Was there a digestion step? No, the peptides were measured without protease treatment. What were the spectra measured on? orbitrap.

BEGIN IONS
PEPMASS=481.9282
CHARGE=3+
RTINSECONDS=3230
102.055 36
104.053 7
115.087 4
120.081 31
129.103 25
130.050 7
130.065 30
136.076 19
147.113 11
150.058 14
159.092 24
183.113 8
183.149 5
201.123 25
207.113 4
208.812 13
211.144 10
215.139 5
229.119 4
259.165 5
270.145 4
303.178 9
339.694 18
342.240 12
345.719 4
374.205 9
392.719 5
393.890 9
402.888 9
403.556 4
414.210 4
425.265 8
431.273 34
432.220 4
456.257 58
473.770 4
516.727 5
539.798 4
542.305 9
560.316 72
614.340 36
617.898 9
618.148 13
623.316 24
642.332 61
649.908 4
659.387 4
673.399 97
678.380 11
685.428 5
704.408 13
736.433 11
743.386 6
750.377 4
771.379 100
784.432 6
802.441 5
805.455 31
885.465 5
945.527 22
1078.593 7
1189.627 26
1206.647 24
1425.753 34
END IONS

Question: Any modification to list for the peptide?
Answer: No, none.

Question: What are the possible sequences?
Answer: ARLDWELEQRK
Estimated confidence: 99%

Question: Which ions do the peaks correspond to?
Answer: 771.379 b6+, 673.399 y5+, 560.316 y4+, 642.332 b5+, 456.257 b4+, 614.340 a5+, 102.055 immonium E, 431.273 y3+, 129.103 y1-H2O+, 201.123 int LD-CO, 159.092 immonium W, 147.113 y1+, 542.305 y4-H2O+, 743.386 a6+, 784.432 y6-H2O+, 392.719 y6-H2O++, 802.441 y6+, 414.210 int EQR, 229.119 int LD

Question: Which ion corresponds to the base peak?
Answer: Ion b6+ is the peak at m/z 771.379: the first 6 residues (ARLDWE), charge 1+.

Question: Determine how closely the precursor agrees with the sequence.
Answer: Calculated m/z 481.9283 implies an error of -0.2 ppm.